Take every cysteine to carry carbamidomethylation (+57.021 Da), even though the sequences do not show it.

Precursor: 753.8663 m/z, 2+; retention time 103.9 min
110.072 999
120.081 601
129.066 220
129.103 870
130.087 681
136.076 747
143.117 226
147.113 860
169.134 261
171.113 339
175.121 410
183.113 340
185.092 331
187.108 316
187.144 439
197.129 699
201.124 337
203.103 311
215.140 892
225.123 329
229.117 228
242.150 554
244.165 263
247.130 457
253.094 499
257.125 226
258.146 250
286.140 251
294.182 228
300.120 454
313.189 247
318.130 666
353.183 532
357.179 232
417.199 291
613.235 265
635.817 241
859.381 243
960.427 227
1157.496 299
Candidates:
- HDLEQDYLAQFK	highly likely, 90%
Mods: none
Molecular formula: C68H99N17O22
Share of listed intensity explained: 34%
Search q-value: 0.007
Species: Caenorhabditis elegans
Observed mass: 1505.718 Da
Order not shown by the fragments: H1-D2, L3-Q10
Matched peaks: 147.113 (y1), 294.182 (y2), 253.094 (b2), 129.103 (y1-H2O), 130.087 (y1-NH3), 313.189 (internal LAQ), 110.072 (immonium H), 120.081 (immonium F), 136.076 (immonium Y)

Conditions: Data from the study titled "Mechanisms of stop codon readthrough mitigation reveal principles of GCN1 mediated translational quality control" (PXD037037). Organisms in this study: Caenorhabditis elegans and Homo sapiens. Digestion of the proteins employed trypsin. Acquisition details: instrument Q Exactive HF, fragmentation HCD.